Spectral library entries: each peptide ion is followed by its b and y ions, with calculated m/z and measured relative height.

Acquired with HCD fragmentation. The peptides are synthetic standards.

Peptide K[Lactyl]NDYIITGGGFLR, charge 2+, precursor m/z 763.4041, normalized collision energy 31
175.119(10000) "y1",288.203(598) "y2",315.166(1050) "b2",354.195(630) "y7++",430.193(6484) "b3",492.293(260) "y4",549.314(721) "y5",593.257(3154) "b4",606.325(2832) "y11++",606.336(2832) "y6"
707.383(7397) "y7",820.468(7451) "y8",920.472(1587) "b7",933.552(533) "y9",1096.615(1726) "y10",1211.642(2041) "y11",1325.685(1637) "y12"

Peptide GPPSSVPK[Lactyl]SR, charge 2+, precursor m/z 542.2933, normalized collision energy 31
155.081(5723) "b2",175.119(344) "y1",252.134(568) "b3",262.151(98) "y2",339.166(313) "b4",373.214(165) "y6++",416.730(5) "y7++",426.198(167) "b5",462.267(75) "y3",465.256(381) "y8++"
513.783(790) "y9++",525.267(516) "b6",559.320(3633) "y4",658.388(823) "y5",745.420(1290) "y6",822.436(17) "b8",832.452(1772) "y7",929.505(10000) "y8",1026.558(14) "y9"

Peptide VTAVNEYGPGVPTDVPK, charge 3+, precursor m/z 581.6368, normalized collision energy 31
147.113(5254) "y1",201.123(10000) "b2",244.166(4160) "y2",272.160(4788) "b3",343.234(6699) "y3",371.229(2646) "b4",455.256(545) "y9++",614.314(1489) "b6",686.841(3130) "y13++",736.375(1003) "y14++"
771.894(929) "y15++",777.378(481) "b7",834.399(60) "b8",1372.674(72) "y13"